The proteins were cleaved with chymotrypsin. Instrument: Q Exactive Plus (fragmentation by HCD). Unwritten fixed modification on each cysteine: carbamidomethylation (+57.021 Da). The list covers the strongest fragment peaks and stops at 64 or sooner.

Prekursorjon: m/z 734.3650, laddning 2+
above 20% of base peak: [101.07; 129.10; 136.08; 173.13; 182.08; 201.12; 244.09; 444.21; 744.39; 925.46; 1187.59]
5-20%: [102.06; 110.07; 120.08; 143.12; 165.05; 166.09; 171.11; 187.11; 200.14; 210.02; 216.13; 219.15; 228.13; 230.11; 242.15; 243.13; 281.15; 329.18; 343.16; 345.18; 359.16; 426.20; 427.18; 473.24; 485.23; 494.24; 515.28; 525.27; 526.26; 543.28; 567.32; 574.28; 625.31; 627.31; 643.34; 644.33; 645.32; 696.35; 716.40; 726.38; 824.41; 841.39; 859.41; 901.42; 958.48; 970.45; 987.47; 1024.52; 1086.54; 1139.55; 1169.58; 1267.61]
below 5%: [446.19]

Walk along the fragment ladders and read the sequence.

The precursor is at m/z 734.3650, its charge is 2+, and its neutral mass is 1466.715 Da.

The y ladder begins at 19.018 (water plus a proton) and is read from the C-terminus:
y1 182.08: +163.06 = Y
y2 281.15: +99.07 = V
y(n) 567.32: +286.17 = an unresolved gap
y(n) 696.35: +129.03 = E
y(n) 824.41: +128.06 = Q
y(n) 925.46: +101.05 = T
y(n) 1024.52: +99.06 = V
y(n) 1139.55: +115.03 = D
y(n) 1267.61: +128.06 = Q
Delta mass, final y ion to intact peptide (MH+): 200.11 = a gap that could be L/I + S, or T + V

b ions in order from the N-terminus, measured from a proton (1.007):
b2 201.12: +200.11 = a gap that could be L/I + S, or T + V
b3 329.18: +128.06 = Q
b4 444.21: +115.03 = D
b5 543.28: +99.07 = V
b6 644.33: +101.05 = T
b8 901.42: +257.09 = a gap that could be C(+57.02) + P, or E + Q
b(n) 1187.59: +286.17 = an unresolved gap
Step from the final b ion to the whole peptide (MH+ - H2O): 262.12 = a gap that could be V + Y

That gives [200.11]QDVTQE[286.17]VY; these steps do not settle the rest.

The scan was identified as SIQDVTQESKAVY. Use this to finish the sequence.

200.11 Da is SI, whose residues add up to 200.116.
286.17 Da is SKA, whose residues add up to 286.164.
Whole peptide: calculated 1466.725 Da, measured 1466.715.

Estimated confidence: 90%
Interpreted peaks: {"101.07": "imm. Q", "102.06": "imm. E", "136.08": "imm. Y", "143.12": "internal AV-28", "171.11": "internal AV", "173.13": "a2", "182.08": "y1", "200.14": "internal KA", "201.12": "b2", "216.13": "internal SK", "230.11": "internal TQ", "242.15": "internal IQ", "244.09": "internal QD", "281.15": "y2", "329.18": "b3", "343.16": "internal QDV", "345.18": "internal ESK", "359.16": "internal TQE", "426.20": "b4-18", "427.18": "b4-17", "444.21": "b4", "446.19": "internal TQES", "473.24": "internal QESK", "515.28": "a5", "525.27": "b5-18", "543.28": "b5", "567.32": "y5", "625.31": "y11-18^2+", "627.31": "b6-17", "644.33": "b6", "696.35": "y6", "824.41": "y7", "901.42": "b8", "925.46": "y8", "970.45": "b9-18", "1024.52": "y9", "1139.55": "y10", "1169.58": "b11-18", "1187.59": "b11", "1267.61": "y11"}